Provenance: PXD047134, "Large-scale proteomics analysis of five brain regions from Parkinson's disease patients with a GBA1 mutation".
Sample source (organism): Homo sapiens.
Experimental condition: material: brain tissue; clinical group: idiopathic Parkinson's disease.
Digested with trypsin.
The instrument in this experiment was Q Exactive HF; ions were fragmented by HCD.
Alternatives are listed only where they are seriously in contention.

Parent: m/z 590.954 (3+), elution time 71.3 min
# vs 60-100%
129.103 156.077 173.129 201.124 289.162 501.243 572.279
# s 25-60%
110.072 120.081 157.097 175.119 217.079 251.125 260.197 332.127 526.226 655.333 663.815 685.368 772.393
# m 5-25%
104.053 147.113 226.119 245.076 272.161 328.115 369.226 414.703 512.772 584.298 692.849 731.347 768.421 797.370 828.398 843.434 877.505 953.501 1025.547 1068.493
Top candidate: TVAPQGQDMASIAPDNR
Est. probability: 99%
Close rivals: none found
Chemical formula: C72H119N23O27S
Monoisotopic mass: 1769.8366 Da
Bonds covered: 9 of 16
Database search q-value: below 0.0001
Protein: Ankyrin-2 (ANK2, Q01484)
Protein positions: 3371-3387
Residues whose order the peaks leave open: T1-V2, P4-M9, P14-D15
Fragment annotation:
* 104.053 = imm M
* 173.129 = a2+
* 175.119 = y1+
* 201.124 = b2+
* 226.119 = internal PQ
* 251.125 = y4++
* 272.161 = b3+
* 289.162 = y2+
* 501.243 = y4+
* 526.226 = internal PQGQD
* 572.279 = y5+
* 685.368 = y6+
* 772.393 = y7+
* 843.434 = y8+